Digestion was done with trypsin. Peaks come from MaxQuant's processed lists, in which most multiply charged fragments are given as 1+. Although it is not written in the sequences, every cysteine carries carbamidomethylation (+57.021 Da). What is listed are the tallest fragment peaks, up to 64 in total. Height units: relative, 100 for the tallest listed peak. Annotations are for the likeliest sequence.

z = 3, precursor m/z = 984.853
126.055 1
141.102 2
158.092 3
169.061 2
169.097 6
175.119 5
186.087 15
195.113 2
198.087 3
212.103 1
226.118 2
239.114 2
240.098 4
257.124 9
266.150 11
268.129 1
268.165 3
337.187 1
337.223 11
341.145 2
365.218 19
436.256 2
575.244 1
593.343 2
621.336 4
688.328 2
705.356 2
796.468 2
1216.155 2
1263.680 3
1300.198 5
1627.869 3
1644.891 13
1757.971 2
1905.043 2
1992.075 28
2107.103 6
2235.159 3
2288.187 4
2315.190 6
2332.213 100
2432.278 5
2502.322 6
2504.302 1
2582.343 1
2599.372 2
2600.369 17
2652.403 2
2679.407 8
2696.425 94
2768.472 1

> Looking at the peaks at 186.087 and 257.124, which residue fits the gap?
The two peaks differ by 71.037; this matches alanine (A), residue mass 71.037.

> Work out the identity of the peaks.
175.119 -> y1, 796.468 -> y7, 1263.680 -> y11, 1644.891 -> y14, 1757.971 -> y15, 1905.043 -> y16, 1992.075 -> y17, 2107.103 -> y18, 2235.159 -> y19, 2332.213 -> y20, 1216.155 -> y21++, 2502.322 -> y22, 2599.372 -> y23, 1300.198 -> y23++, 2696.425 -> y24, 186.087 -> b2, 257.124 -> b3, 621.336 -> b7, 1627.869 -> y14-NH3, 2315.190 -> y20-NH3, 2582.343 -> y23-NH3, 2679.407 -> y24-NH3, 169.061 -> b2-NH3, 239.114 -> b3-H2O, 240.098 -> b3-NH3, 158.092 -> a2, 593.343 -> a7, 141.102 -> int(AP-CO), 169.097 -> int(AP), 195.113 -> int(PP), 212.103 -> int(PN), 226.118 -> int(PQ), 266.150 -> int(APP), 268.165 -> int(PAV), 337.187 -> int(AAPP), 341.145 -> int(PQD), 365.218 -> int(PPAV), 575.244 -> int(PQDSF), 688.328 -> int(PQDSFI)

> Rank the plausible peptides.
1. NAAPPAVPQDSFIPQRPQNQPTPNVLR - 0.99

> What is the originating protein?
5'-3' exoribonuclease 1 (LOC118281725, A0A9R0F1X0, Spodoptera frugiperda), residues 1195 to 1221.

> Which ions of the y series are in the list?
y1, y7, y11, y14, y15, y16, y17, y18, y19, y20, y21, y22, y23 and y24.

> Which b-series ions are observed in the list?
b2, b3 and b7.

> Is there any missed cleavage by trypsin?
No site was missed.